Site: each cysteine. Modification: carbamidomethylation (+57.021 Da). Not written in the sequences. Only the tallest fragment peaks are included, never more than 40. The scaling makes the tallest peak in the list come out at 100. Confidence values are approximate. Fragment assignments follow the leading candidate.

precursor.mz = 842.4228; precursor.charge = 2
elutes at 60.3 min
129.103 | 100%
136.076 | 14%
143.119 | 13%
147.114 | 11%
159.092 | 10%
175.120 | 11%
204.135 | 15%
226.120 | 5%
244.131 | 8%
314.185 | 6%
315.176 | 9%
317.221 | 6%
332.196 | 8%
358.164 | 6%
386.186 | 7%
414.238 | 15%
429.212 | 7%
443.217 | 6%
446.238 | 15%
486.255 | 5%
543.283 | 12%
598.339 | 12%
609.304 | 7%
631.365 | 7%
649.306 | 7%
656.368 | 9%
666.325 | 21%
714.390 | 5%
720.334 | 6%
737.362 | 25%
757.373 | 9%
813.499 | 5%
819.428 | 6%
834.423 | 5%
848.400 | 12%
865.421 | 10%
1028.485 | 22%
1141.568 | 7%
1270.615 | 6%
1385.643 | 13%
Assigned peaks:
147.114,y1
204.135,y2
332.196,y3
446.238,y4
609.304,y5
666.325,y6
737.362,y7
865.421,y8
1028.485,y9
1141.568,y10
1270.615,y11
1385.643,y12
757.373,y13++
414.238,b4
543.283,b5
656.368,b6
819.428,b7
129.103,y1-H2O
314.185,y3-H2O
429.212,y4-NH3
720.334,y7-NH3
848.400,y8-NH3
143.119,a2
244.131,int KD
358.164,int DEL
136.076,imm(Y)
Sequences that fit:
#1 GLKDELYQAGYNQGK (high)
Mods: none | Chemical formula: C74H114N20O25 | Error: +2.8 ppm | Bonds covered: 13 of 14 | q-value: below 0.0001 | Measured neutral mass: 1682.831 Da

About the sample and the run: Taxon: Candida albicans. Protease: trypsin. Which instrument and fragmentation? LTQ Orbitrap Elite and HCD.